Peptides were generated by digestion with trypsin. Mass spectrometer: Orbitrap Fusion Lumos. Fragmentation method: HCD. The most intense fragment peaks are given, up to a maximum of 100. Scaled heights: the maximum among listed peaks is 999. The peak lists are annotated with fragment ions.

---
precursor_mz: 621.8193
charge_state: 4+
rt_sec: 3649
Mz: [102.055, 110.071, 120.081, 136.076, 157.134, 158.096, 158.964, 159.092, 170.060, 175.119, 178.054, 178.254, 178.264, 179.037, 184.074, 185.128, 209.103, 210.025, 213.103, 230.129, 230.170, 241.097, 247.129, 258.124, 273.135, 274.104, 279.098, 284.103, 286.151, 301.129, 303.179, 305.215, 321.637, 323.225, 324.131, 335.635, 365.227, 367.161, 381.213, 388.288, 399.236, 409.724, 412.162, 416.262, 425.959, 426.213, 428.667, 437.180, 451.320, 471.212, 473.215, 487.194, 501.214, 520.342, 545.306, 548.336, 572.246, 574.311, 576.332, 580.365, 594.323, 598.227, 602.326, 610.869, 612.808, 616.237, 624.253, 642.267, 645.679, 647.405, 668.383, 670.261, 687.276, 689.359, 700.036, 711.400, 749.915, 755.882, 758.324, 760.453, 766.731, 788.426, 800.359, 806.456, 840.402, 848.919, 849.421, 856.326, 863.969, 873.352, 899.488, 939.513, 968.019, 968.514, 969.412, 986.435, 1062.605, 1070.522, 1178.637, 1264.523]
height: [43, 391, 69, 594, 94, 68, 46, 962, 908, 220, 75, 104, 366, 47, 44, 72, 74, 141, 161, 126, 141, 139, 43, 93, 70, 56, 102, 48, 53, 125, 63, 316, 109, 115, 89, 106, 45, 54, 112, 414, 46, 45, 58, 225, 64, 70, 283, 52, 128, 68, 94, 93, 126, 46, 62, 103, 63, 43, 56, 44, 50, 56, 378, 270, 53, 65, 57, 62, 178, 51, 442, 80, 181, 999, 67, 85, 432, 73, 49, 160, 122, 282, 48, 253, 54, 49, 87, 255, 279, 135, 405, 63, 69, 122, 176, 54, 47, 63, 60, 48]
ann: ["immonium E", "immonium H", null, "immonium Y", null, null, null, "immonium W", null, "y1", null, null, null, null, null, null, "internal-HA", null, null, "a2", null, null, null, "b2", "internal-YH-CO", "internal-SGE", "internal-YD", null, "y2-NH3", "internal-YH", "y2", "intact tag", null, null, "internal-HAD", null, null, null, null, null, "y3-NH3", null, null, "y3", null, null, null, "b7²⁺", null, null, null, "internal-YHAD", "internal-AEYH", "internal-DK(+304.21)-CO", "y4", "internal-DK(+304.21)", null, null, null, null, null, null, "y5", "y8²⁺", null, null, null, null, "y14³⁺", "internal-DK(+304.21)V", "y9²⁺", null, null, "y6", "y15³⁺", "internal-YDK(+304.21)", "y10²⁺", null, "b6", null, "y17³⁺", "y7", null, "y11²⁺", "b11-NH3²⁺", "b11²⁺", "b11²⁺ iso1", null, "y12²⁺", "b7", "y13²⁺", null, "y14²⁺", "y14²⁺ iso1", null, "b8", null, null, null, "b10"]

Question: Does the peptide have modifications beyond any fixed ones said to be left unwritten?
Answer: Yes. Mods: a TMTpro tag on K11.

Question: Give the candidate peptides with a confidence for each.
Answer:
#1 WAEYHADIYDK(+304.21)VSGELQR (99%)